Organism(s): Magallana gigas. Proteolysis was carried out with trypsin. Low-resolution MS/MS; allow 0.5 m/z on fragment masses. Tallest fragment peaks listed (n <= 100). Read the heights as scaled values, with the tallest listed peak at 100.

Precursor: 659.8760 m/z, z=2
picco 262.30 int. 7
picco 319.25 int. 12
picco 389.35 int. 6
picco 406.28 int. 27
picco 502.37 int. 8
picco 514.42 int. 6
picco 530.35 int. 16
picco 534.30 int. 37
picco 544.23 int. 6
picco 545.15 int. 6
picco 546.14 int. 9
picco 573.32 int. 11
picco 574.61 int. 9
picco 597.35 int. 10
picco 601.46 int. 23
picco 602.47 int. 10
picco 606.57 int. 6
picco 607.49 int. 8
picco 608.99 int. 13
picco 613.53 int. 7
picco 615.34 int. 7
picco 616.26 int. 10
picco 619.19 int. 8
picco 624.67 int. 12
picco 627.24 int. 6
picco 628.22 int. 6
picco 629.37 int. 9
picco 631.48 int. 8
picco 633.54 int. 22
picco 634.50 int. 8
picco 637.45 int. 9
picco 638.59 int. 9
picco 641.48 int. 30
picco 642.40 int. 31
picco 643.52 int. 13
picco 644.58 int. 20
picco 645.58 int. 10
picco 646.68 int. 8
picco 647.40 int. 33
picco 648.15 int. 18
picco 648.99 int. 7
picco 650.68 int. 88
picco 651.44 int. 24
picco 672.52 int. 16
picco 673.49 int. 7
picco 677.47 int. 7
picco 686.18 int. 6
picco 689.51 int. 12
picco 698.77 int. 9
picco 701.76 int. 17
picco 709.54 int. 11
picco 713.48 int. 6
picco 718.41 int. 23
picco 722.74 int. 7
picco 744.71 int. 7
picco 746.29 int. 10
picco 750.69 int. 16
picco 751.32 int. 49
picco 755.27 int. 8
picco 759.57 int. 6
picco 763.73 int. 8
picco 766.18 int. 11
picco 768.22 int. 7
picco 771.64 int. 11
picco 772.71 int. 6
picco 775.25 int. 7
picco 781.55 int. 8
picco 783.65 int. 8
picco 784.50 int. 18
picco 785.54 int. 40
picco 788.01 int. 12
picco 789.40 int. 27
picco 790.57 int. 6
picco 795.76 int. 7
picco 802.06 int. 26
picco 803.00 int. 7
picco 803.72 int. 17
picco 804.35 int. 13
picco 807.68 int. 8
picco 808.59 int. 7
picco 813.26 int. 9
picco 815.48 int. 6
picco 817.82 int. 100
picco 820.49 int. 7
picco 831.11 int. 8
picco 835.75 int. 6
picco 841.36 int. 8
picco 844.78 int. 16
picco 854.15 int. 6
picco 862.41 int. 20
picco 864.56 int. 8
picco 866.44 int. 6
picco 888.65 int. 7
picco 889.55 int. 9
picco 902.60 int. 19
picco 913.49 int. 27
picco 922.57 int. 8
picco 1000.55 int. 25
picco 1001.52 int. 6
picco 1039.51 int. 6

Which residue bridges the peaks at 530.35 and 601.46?
Gap of 71.11 observed, consistent with residue mass 71.04 for alanine (A).

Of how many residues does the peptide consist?
13 amino acid residues.

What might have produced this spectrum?
VAFVLAALQSGSR
Conf.: 0.99

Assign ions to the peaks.
y2 262.30 | y3 319.25 | y4 406.28 | a5 502.37 | b5 530.35 | y5 534.30 | b6 601.46 | b6+i 602.47 | y6-H2O 629.37 | y6 647.40 | parent-H2O²⁺ 650.68 | b7 672.52 | b7+i 673.49 | y7 718.41 | b8 785.54 | y8 789.40 | y8+i 790.57 | y9 902.60 | b10 1000.55

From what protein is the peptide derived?
Talin-1 (A0A8W8NQ89), residues 1947 to 1959 (not unique: other genes encoding it, 4).

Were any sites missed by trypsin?
Zero missed sites.